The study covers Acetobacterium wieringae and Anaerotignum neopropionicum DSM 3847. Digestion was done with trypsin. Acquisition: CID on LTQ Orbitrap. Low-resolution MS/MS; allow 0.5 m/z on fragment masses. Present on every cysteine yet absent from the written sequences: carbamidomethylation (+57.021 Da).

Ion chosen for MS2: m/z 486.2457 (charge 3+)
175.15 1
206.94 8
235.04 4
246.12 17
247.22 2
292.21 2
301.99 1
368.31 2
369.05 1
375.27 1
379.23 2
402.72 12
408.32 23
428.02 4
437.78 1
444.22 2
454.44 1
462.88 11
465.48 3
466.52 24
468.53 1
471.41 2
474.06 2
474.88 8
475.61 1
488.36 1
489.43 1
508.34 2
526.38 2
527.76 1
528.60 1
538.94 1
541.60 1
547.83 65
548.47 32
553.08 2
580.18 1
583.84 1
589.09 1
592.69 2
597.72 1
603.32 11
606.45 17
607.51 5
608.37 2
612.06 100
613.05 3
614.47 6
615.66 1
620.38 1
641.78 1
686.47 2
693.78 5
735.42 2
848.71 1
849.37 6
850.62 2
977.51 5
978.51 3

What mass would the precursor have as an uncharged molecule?
Neutral mass: 1455.715 Da; formula: (m/z − 1.00728) × 3.

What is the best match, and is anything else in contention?
AYKYGRDDIEAR (prob. 0.99)

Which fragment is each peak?
y10²⁺ 612.06, y9²⁺ 547.83, y8²⁺ 466.52, y10³⁺ 408.32, y2 246.12, b10²⁺ 606.45, y5 603.32, y11³⁺ 462.88, b7²⁺ 428.02, b2 235.04, b4 526.38

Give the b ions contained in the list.
b2, b4, b7 and b10.

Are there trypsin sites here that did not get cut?
Missed after K3 and R6; count 2.